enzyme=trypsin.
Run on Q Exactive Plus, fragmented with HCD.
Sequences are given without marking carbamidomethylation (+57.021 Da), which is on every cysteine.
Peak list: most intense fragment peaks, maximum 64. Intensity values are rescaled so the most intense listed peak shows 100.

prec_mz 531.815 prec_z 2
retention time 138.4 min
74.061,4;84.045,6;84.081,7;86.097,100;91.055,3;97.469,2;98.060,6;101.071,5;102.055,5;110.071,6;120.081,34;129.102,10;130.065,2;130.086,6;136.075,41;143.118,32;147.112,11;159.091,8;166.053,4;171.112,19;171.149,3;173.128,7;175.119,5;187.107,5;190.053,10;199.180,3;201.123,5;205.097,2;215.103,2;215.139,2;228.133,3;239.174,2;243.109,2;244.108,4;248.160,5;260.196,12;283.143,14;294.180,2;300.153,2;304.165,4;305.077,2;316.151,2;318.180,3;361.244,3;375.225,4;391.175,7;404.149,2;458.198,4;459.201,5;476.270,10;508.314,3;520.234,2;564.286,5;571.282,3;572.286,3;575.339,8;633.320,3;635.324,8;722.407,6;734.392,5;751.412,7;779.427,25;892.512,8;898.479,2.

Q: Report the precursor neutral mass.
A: 1061.615 Da, from (m/z − 1.00728) × 2.

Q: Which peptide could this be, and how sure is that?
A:
#1 GLLGFVTDLK (0.99)

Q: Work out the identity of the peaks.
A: {"imm. L/I": 86.097, "imm. F": 120.081, "a2": 143.118, "y7": 779.427, "b2": 171.112, "y2": 260.196, "y1": 147.112, "y1-H2O": 129.102, "y4": 476.270, "y5": 575.339, "y8": 892.512, "imm. K-NH3": 84.081, "int. VT-CO": 173.128, "y6": 722.407, "y1-NH3": 130.086, "int. VT": 201.123, "y3": 375.225, "imm. T": 74.061, "int. GFV": 304.165, "int. LGF": 318.180, "int. VTD": 316.151, "int. GF": 205.097}

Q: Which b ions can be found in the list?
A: b2.

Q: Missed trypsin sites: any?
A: None were missed.

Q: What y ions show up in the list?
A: y1, y2, y3, y4, y5, y6, y7 and y8.